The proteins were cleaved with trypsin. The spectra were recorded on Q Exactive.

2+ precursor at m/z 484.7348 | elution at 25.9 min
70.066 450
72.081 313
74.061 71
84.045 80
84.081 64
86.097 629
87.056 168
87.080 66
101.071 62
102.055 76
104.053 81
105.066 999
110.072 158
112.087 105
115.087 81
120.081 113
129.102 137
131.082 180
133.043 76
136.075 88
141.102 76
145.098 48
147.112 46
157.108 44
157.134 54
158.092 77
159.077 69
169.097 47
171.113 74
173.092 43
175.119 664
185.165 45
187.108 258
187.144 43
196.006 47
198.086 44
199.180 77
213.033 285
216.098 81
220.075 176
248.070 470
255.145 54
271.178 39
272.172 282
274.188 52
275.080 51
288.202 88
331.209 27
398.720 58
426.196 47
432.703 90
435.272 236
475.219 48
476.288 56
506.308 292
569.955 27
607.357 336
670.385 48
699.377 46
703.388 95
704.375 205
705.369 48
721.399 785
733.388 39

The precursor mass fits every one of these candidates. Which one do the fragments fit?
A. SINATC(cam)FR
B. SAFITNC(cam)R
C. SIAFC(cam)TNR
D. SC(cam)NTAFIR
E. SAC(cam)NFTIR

D, that is, SC(cam)NTAFIR. Looking at matched b and y ions, we get 1 for A, 2 for B, 1 for C, 7 for D and 3 for E.

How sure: firm
What each peak is: immonium T (74.06), immonium L/I (86.10), immonium N (87.06), immonium R-NH3 (112.09), immonium F (120.08), immonium C(cam) (133.04), int. TA-CO (145.10), y1-H2O (157.11), y1-NH3 (158.09), int. TA (173.09), y1 (175.12), int. NT-H2O (198.09), int. NT (216.10), a2 (220.08), b2 (248.07), y2-NH3 (271.18), int. C(cam)N (275.08), y2 (288.20), y7-NH3^2+ (432.70), y3 (435.27), y4 (506.31), y5 (607.36), y6-H2O (703.39), y6-NH3 (704.38), y6 (721.40)